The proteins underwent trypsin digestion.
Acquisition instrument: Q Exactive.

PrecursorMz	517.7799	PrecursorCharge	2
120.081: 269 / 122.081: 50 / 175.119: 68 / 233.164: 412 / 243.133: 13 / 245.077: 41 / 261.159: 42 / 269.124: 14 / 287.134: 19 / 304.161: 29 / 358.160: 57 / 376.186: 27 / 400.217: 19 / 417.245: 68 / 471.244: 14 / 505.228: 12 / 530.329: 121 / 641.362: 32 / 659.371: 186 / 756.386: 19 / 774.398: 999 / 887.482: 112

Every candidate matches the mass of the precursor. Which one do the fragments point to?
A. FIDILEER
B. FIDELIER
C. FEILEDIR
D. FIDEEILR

Answer B: FIDELIER.

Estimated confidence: 99%
Annotated peaks:
120.081 imm. F
175.119 y1
233.164 a2
243.133 EL internal
245.077 DE internal
261.159 b2
287.134 y2-NH3
304.161 y2
358.160 IDE internal
376.186 b3
400.217 y3-NH3
417.245 y3
471.244 IDEL internal
505.228 b4
530.329 y4
641.362 y5-H2O
659.371 y5
756.386 y6-H2O
774.398 y6
887.482 y7